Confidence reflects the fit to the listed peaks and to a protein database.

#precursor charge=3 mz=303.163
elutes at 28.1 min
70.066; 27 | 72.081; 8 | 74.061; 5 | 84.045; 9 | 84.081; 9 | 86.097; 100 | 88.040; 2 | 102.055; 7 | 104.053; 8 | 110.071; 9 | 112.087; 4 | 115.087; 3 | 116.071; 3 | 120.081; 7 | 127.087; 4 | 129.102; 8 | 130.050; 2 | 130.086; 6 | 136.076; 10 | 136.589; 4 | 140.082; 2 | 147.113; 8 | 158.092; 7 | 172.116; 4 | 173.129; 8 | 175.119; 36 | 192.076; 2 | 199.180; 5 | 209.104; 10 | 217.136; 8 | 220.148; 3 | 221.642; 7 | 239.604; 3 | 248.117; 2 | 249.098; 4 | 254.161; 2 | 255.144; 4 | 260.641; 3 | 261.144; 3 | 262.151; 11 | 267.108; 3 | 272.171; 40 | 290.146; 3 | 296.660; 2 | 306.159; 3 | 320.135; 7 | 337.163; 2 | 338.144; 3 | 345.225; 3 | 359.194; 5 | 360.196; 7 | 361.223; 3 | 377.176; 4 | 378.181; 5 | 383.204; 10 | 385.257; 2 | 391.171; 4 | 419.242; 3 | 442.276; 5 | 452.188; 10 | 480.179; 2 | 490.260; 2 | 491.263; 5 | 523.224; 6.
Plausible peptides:
  AHQDALPR [99%]
Calculated mass: 906.4672 Da
Explained intensity: 56%
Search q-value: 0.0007
Source protein: Carnitine O-acetyltransferase (Crat, P47934)
Organism: Mus musculus
Order not fixed by the main ion series: A1-H2
Peak annotations: immonium P at 70.066, immonium Q-17 at 84.045, immonium L/I at 86.097, immonium D at 88.040, immonium H at 110.071, immonium R-17 at 112.087, y2^2 at 136.589, y1-17 at 158.092, y1 at 175.119, b2 at 209.104, y2-18 at 254.161, y2-17 at 255.144, y2 at 272.171, b3-17 at 320.135, b3 at 337.163, y3 at 385.257, b4 at 452.188, b5 at 523.224

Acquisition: Species: Mus musculus. The sample: genotype: wild type. Protein cleavage by trypsin. Fragment spectra were generated by HCD and measured on Q Exactive Plus.